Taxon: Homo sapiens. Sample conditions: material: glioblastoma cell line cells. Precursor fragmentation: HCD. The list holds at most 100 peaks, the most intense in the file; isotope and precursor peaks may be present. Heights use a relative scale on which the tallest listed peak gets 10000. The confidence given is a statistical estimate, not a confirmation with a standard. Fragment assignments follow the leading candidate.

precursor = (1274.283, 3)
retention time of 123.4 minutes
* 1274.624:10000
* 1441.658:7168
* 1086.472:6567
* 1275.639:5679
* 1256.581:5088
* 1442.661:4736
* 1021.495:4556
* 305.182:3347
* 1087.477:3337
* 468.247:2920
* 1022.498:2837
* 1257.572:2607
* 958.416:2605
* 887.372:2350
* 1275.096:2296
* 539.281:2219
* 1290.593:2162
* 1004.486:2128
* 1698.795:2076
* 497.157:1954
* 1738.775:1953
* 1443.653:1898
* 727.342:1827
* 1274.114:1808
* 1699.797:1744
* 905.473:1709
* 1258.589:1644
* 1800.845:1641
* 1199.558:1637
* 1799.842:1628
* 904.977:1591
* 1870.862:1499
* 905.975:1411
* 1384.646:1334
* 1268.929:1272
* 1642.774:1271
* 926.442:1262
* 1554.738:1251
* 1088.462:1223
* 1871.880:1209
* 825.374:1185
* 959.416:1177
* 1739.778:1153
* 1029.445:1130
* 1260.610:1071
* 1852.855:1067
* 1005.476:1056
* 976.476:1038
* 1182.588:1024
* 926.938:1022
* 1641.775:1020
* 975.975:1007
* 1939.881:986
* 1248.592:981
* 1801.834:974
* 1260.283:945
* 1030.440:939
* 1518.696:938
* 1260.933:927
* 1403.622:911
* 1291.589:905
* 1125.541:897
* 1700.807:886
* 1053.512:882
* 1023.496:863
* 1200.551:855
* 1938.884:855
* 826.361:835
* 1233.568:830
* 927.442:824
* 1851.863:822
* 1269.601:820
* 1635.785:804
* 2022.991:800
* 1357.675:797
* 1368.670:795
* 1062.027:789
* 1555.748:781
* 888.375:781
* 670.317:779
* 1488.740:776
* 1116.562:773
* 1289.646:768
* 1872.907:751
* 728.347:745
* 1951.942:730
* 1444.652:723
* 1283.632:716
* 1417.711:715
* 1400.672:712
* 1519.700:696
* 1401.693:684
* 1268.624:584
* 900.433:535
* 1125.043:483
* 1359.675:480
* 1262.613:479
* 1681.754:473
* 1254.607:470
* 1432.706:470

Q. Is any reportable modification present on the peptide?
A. Yes, record carbamylation on K12 and carbamidomethylation on C31.

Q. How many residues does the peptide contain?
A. It contains 38 residues.

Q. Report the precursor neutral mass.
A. The expression (m/z − 1.00728) × 3 evaluates to 3819.827 Da.

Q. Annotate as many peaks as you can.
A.
  305.182 y3+
  468.247 y4+
  539.281 y5+
  670.317 y6+
  727.342 y7+
  728.347 y7+ 13C
  825.374 b8+
  887.372 y8+
  888.375 y8+ 13C
  900.433 y19++
  926.442 b17++
  926.938 b17++ 13C
  927.442 b17++ 13C2
  958.416 y9+
  959.416 y9+ 13C
  975.975 b18++
  976.476 b18++ 13C
  1021.495 b10+
  1022.498 b10+ 13C
  1023.496 b10+ 13C2
  1029.445 y10+
  1030.440 y10+ 13C
  1053.512 b20-NH3++
  1062.027 b20++
  1086.472 y11+
  1087.477 y11+ 13C
  1125.043 b22-H2O++
  1125.541 b22-NH3++
  1199.558 y12+
  1200.551 y12+ 13C
  1256.581 y13+
  1289.646 b12+
  1359.675 b27-NH3++
  1384.646 y14+
  1400.672 y28++
  1417.711 b13+
  1441.658 y15+
  1442.661 y15+ 13C
  1443.653 y15+ 13C2
  1444.652 y15+ 13C3
  1488.740 b14+
  1554.738 y16+
  1555.748 y16+ 13C
  1635.785 b15+
  1641.775 y17+
  1642.774 y17+ 13C
  1681.754 y18-NH3+
  1698.795 y18+
  1699.797 y18+ 13C
  1700.807 y18+ 13C2
  1799.842 y19+
  1800.845 y19+ 13C
  1801.834 y19+ 13C2
  1851.863 b17+
  1852.855 y20-H2O+
  1870.862 y20+
  1871.880 y20+ 13C
  1951.942 y21-H2O+

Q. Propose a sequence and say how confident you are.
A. ISSDLDGHPVPK[+43.0058]QAFTDVATGSLGQGLGAAC[+57.0215]GMAYTGK - 99%

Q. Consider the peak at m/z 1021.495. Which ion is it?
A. What appears at m/z 1021.495 is b10+, namely the first 10 residues (ISSDLDGHPV), charge 1+.

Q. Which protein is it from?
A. Transketolase (TKT, P29401), residues 103 to 140.

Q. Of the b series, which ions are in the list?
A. b8, b10, b12, b13, b14, b15, b17, b18 and b20.

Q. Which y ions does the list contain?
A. y3, y4, y5, y6, y7, y8, y9, y10, y11, y12, y13, y14, y15, y16, y17, y18, y19, y20 and y28.